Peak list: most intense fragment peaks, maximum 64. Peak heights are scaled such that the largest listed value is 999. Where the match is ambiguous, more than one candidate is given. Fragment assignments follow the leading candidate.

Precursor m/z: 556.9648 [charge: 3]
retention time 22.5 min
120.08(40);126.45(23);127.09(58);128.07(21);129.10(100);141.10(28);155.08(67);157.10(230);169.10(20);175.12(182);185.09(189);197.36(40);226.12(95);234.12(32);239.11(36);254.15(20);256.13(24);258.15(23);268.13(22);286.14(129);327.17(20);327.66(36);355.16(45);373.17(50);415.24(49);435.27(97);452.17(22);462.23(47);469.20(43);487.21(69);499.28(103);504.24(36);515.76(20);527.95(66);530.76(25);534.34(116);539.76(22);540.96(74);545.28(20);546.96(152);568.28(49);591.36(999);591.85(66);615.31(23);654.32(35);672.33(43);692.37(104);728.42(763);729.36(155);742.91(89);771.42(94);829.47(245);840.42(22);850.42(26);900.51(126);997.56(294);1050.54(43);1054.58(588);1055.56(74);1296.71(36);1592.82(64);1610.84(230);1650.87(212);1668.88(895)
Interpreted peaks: 175.12 (y1); 997.56 (y8); 499.28 (y8^2); 1296.71 (y10); 692.37 (y11^2); 742.91 (y12^2); 185.09 (b2); 286.14 (b3); 373.17 (b4); 672.33 (b6); 268.13 (b3-H2O); 355.16 (b4-H2O); 654.32 (b6-H2O); 157.10 (a2); 258.15 (a3); 1668.88 (precursor)
Best match: SPTSWLQKPREPSR, probability 0.20; or STPSWLQKPREPSR, probability 0.20
The peaks leave doubt about the order of one residue pair.

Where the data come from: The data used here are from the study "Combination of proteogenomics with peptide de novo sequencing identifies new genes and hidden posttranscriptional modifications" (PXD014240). The sample was sourced from Sordaria macrospora. Recorded for this sample: strain: R19027 (wild type); genotype: wild type; genome: PRJNA391581; material: mycelium; time: 7 days; medium: BMM liquid medium; method: trypsin digestion, pH 8. Enzyme used for proteolysis: trypsin.